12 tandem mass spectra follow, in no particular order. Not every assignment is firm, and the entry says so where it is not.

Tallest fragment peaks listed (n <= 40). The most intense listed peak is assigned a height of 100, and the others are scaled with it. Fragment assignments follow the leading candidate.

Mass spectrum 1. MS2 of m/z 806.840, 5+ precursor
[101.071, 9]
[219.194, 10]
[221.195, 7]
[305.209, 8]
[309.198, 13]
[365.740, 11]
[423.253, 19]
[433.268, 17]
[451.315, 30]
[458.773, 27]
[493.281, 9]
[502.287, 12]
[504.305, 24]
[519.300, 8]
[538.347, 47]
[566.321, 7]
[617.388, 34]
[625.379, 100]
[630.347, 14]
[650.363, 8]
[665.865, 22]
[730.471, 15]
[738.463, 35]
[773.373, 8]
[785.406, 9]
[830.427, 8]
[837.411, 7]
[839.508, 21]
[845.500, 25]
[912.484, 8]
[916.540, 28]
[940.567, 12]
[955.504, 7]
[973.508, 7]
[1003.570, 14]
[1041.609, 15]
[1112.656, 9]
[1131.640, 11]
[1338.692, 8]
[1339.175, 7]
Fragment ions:
y1: 451.315
y2: 538.347
y3: 625.379
y4: 738.463
y5: 839.508
y6: 940.567
y7: 1041.609
y8: 1112.656
b1: 433.268
b2: 504.305
b3: 617.388
b4: 730.471
b5: 845.500
b6: 916.540
b7: 1003.570
b8: 1131.640
b21++: 1338.692
imm. Q: 101.071
whole tag: 305.209
Best hit: (+304.21)-QALLDASQQATDEDVFREQLLQIATTTLSSK(+304.21) picked at isotope +1 (90%)
Cleavages seen: 17 of 30
Protein match: CCT-beta (PTTT1_LOCUS20717, A0A8J9S5J9)

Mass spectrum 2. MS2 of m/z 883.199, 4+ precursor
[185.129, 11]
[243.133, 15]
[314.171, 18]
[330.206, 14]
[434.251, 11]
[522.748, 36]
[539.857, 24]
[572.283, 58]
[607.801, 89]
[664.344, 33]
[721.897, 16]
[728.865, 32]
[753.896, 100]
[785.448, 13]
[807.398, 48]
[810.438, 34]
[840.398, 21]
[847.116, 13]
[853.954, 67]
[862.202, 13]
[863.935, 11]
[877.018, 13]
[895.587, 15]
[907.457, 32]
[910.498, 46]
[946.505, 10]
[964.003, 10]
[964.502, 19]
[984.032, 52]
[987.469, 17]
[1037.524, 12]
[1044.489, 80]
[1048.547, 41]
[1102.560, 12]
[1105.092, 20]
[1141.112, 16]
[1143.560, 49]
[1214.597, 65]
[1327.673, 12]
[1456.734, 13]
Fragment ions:
y11++: 807.398
y12++: 863.935
y13++: 907.457
y14++: 964.003
y15++: 1037.524
b1: 434.251
b5: 840.398
b6: 987.469
b7: 1044.489
b8: 1143.560
b9: 1214.597
b10: 1327.673
b11: 1456.734
internal-ALE: 314.171
y14++ M+1: 964.502
Best hit: (+304.21)-EFSGDFGVALEFLSLPSDK(+304.21)AEC(+57.02)AM(+31.99)IR (40%)

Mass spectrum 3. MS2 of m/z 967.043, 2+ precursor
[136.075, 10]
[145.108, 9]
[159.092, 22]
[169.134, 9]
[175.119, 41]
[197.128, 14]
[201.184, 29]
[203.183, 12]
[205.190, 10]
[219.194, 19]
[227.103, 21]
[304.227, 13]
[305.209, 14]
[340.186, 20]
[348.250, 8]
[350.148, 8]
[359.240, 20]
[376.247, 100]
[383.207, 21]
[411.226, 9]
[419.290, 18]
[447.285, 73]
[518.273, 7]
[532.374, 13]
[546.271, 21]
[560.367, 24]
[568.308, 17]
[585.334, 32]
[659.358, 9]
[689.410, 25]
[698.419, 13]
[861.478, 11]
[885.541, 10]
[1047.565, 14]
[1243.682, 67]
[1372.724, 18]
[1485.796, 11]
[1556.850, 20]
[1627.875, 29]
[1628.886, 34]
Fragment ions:
y1: 175.119
y3: 359.240
y5: 585.334
y6: 698.419
y7: 861.478
y8: 1047.565
y10: 1243.682
y11: 1372.724
y12: 1485.796
y13: 1556.850
b1: 376.247
b2: 447.285
b3: 560.367
b4: 689.410
b6: 885.541
y5-NH3: 568.308
a1: 348.250
a2: 419.290
a3: 532.374
internal-PV-CO: 169.134
internal-PV: 197.128
internal-EP: 227.103
internal-IEP: 340.186
internal-WY: 350.148
internal-PVW: 383.207
internal-AIEP: 411.226
internal-PVWY: 546.271
internal-PVWYL: 659.358
imm. Y: 136.075
imm. W: 159.092
Best hit: (+304.21)-AAIEPVWYLPELAR picked at isotope +1 (99%)
Cleavages seen: 10 of 13
Protein match: GTP cyclohydrolase II (PTTT1_LOCUS1315, A0A8J9T484)

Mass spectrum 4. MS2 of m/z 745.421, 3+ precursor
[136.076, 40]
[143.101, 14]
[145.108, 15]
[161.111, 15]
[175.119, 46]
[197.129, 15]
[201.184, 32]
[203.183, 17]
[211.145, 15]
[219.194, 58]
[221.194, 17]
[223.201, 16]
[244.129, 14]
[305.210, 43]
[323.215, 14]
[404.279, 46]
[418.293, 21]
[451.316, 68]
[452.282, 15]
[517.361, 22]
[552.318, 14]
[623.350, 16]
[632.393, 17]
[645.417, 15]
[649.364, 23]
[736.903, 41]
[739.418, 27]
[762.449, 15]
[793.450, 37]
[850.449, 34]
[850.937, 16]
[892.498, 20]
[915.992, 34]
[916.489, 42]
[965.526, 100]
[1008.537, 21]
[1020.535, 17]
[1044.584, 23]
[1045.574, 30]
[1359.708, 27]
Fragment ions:
y1: 175.119
y4: 552.318
y5: 649.364
y6: 762.449
y8: 1020.535
y11: 1359.708
y14++: 915.992
b1: 404.279
b2: 517.361
b9++: 736.903
b10++: 793.450
b12++: 892.498
y13-H2O++: 850.449
y13-NH3++: 850.937
parent-H2O+++: 739.418
internal-PI: 211.145
imm. Y: 136.076
whole tag: 305.210
y14++ M+1: 916.489
Best hit: (+304.21)-VLW(+15.99)RPIEEELPTLYR (70%)

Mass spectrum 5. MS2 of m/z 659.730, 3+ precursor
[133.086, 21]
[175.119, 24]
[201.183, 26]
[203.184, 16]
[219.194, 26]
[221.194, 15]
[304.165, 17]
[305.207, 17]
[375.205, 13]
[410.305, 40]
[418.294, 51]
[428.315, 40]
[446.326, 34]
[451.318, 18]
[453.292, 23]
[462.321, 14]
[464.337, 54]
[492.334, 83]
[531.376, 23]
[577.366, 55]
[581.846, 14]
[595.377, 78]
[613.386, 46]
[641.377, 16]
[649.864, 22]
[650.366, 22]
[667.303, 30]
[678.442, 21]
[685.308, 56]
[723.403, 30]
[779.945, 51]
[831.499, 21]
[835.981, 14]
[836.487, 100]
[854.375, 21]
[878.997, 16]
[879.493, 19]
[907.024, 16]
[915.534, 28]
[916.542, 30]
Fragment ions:
y1: 175.119
y5++: 453.292
y8++: 649.864
y9++: 723.403
y10++: 779.945
b1: 418.294
b2: 531.376
b3: 678.442
y8++ M+1: 650.366
Best hit: (+304.21)-LLFYTEAQVK(+304.21)R picked at isotope +1 (99%)
Cleavages seen: 5 of 10
Protein match: Sidoreflexin (PTTT1_LOCUS8710, A0A8J9SXF3)

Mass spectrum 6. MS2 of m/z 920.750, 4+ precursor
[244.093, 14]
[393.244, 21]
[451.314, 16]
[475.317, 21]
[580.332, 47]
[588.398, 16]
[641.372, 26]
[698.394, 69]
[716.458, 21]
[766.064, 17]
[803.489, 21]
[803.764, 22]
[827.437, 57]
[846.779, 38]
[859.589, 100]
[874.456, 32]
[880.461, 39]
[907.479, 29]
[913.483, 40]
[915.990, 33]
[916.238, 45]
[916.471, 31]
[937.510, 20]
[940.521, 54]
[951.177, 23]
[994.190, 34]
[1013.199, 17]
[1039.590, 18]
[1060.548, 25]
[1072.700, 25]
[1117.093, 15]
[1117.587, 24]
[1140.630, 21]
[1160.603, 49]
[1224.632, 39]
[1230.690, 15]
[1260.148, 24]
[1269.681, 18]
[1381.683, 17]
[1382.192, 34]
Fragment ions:
y6: 641.372
y7: 698.394
y8: 827.437
y9: 940.521
y10: 1039.590
y11: 1140.630
y12: 1269.681
y19++: 1060.548
y20++: 1117.093
y21++: 1160.603
y22++: 1224.632
y23++: 1260.148
y25++: 1381.683
b2: 475.317
b3: 588.398
b4: 716.458
b5: 803.489
b9: 1230.690
b18+++: 766.064
b19+++: 803.764
b20+++: 846.779
b21+++: 880.461
b22+++: 913.483
b23+++: 951.177
b24+++: 994.190
b25+++: 1013.199
parent-NH3++++: 915.990
internal-NE: 244.093
parent-NH3++++ M+1: 916.238
y20++ M+1: 1117.587
y25++ M+1: 1382.192
Best hit: (+304.21)-GLLQSINEAQSLESNRHNLETVLEGPQGLAR picked at isotope +2 (98%)
Cleavages seen: 18 of 30
Protein match: P-type sodium-transporting ATPase4 (PTTT1_LOCUS47481, A0A8J9TEE4)

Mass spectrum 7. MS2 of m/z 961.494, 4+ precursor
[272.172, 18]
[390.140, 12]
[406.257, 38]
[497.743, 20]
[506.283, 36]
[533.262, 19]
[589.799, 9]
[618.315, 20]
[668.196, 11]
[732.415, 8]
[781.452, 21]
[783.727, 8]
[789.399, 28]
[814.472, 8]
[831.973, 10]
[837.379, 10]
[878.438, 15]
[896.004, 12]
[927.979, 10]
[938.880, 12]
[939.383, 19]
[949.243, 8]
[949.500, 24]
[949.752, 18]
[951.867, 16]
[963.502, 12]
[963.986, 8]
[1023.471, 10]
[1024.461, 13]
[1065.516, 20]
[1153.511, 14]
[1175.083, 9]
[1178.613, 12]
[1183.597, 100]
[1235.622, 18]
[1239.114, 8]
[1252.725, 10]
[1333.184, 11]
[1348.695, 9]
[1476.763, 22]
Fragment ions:
y4: 814.472
y13++: 878.438
y14++: 927.979
y15++: 963.502
y19++: 1183.597
y19+++: 789.399
b1: 406.257
b4: 732.415
b7: 1065.516
b8: 1178.613
b9: 1235.622
b10: 1348.695
b11: 1476.763
y19-NH3++: 1175.083
y20-NH3++: 1239.114
Best hit: (+304.21)-TPTQDM(+15.99)ALGLQPSQQAVEEGVINDANPEHK(+304.21) picked at isotope +1 (90%)
Cleavages seen: 11 of 29
Protein match: Zinc finger ZPR1-type domain-containing protein (PTTT1_LOCUS27904, A0A8J9SY57)

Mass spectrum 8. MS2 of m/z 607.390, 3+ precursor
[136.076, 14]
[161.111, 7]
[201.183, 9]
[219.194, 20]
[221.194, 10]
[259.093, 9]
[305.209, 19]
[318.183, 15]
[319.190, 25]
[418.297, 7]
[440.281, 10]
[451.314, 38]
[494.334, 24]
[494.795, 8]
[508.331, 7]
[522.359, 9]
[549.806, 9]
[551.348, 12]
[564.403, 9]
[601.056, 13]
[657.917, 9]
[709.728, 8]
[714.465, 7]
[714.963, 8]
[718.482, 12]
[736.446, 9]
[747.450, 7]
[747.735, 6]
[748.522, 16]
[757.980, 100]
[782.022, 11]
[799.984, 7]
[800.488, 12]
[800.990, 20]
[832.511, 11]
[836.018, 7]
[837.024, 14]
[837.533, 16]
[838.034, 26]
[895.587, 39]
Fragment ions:
y1: 451.314
y2: 564.403
y4: 718.482
y6++: 494.334
y9++: 657.917
y10++: 714.465
b5: 832.511
b7++: 551.348
parent-H2O+++: 601.056
y10++ M+1: 714.963
Best hit: (+304.21)-SILVDRIPGIK(+304.21) picked at isotope +1 (99%)
Cleavages seen: 6 of 10
Protein match: Aldehyde dehydrogenase (PHATRDRAFT_20445, B7FZZ1)

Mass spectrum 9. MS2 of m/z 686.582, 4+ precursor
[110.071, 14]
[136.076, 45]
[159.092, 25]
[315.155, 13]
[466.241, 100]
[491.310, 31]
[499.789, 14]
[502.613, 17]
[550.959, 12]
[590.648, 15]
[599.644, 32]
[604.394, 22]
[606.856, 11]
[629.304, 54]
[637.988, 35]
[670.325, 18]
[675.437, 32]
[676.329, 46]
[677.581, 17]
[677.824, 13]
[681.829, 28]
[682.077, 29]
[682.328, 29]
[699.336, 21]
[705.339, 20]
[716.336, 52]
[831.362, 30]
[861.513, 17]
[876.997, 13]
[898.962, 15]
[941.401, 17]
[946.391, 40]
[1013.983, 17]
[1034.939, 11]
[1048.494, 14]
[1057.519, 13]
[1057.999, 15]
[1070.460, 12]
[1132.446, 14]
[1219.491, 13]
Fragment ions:
y4: 466.241
y5: 629.304
y5++: 315.155
y6: 716.336
y7: 831.362
y8: 946.391
y10: 1132.446
y11: 1219.491
y17++: 941.401
b2: 491.310
b3: 604.394
b4: 675.437
b5: 861.513
b6++: 499.789
b8++: 606.856
b14++: 898.962
b14+++: 599.644
b15+++: 637.988
b16++: 1013.983
b16+++: 676.329
b17++: 1057.519
b17+++: 705.339
b17-H2O++: 1048.494
parent-H2O++++: 681.829
parent-NH3++++: 682.077
imm. H: 110.071
imm. Y: 136.076
imm. W: 159.092
parent-NH3++++ M+1: 682.328
Best hit: (+304.21)-SVIAWHLTHSSSGEDDSYGYAR picked at isotope +1 (99%)
Cleavages seen: 13 of 21
Protein match: Guanine nucleotide-binding protein subunit beta-like protein (PTTT1_LOCUS40887, A0A8J9XAI7)

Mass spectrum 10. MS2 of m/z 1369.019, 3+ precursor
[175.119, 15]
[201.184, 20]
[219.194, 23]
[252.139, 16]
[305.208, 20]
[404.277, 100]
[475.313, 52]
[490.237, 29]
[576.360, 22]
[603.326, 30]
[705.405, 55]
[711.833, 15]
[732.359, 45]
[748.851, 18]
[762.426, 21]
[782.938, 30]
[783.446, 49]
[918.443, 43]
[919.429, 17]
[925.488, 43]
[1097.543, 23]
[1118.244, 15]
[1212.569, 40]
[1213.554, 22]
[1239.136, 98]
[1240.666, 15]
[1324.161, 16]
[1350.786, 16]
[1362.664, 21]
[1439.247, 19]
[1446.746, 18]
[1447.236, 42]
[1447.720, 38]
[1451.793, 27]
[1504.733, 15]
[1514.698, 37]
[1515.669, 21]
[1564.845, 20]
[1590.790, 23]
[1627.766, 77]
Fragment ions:
y1: 175.119
y4: 490.237
y5: 603.326
y6: 732.359
y7: 918.443
y9: 1451.793
y10: 1564.845
y10++: 782.938
y18++: 1239.136
y23++: 1446.746
b1: 404.277
b2: 475.313
b3: 576.360
b4: 705.405
b5: 762.426
b6: 925.488
b8: 1097.543
b9: 1212.569
b13: 1514.698
b14: 1627.766
parent-H2O+++: 1362.664
y10++ M+1: 783.446
y23++ M+1: 1447.236
Best hit: (+304.21)-VATEGYGDDGTSGIPATFFAYDITK(+304.21)WELNSNR picked at isotope +1 (99%)
Cleavages seen: 17 of 31
Protein match: Uncharacterized protein (PHATRDRAFT_54686, B7G2A6)

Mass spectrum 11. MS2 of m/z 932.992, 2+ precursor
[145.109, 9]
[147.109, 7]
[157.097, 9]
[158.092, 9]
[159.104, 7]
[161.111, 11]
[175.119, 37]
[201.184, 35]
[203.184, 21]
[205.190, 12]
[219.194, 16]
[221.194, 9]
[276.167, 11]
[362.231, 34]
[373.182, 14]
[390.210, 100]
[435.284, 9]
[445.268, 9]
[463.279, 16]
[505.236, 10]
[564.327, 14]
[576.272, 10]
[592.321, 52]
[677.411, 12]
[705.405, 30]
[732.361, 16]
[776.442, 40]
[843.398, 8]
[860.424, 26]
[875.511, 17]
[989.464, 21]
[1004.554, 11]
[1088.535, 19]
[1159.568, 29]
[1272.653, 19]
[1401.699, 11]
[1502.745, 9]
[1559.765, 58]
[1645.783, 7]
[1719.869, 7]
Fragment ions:
y1: 175.119
y2: 276.167
y3: 390.210
y4: 505.236
y5: 576.272
y7: 732.361
y8: 860.424
y9: 989.464
y10: 1088.535
y11: 1159.568
y12: 1272.653
y13: 1401.699
y14: 1502.745
b1: 362.231
b2: 463.279
b3: 592.321
b4: 705.405
b5: 776.442
b6: 875.511
b7: 1004.554
y1-NH3: 158.092
y3-NH3: 373.182
y8-NH3: 843.398
b2-H2O: 445.268
a2: 435.284
a3: 564.327
a4: 677.411
internal-GV: 157.097
Best hit: (+304.21)-GTELAVEQGVADNTR picked at isotope +1 (99%)
Cleavages seen: 13 of 14
Protein match: Methyltransferase type 11 domain-containing protein (PTTT1_LOCUS43532, A0A8J9TKD3)

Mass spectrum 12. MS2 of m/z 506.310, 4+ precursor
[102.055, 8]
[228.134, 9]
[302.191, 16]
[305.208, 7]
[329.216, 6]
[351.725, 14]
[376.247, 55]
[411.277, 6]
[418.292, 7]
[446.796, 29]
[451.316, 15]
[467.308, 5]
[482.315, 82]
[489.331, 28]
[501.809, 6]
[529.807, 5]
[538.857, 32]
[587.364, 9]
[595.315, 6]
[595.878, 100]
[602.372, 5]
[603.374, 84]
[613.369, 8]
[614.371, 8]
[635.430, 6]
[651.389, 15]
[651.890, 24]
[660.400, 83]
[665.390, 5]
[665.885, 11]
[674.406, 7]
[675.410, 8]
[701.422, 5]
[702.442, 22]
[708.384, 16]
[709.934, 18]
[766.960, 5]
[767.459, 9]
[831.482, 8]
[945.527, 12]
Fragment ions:
y4++: 411.277
y5++: 446.796
y6++: 482.315
y7++: 538.857
y8++: 595.878
y9++: 660.400
y10++: 709.934
y11++: 766.960
b1: 376.247
b2: 489.331
b3: 603.374
b4: 702.442
b5: 831.482
b6: 945.527
y8-NH3++: 587.364
y9-H2O++: 651.389
y9-NH3++: 651.890
y10-NH3++: 701.422
parent-NH3++++: 501.809
internal-LN: 228.134
imm. E: 102.055
y11++ M+1: 767.459
Best hit: (+304.21)-ALNVENLAATIK(+304.21)R picked at isotope +1 (99%)
Cleavages seen: 9 of 12

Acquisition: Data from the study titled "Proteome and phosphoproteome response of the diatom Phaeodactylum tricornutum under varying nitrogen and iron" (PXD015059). The sample was sourced from Phaeodactylum tricornutum. Proteins were proteolysed with trypsin. Mass spectrometer used: LTQ Orbitrap Velos.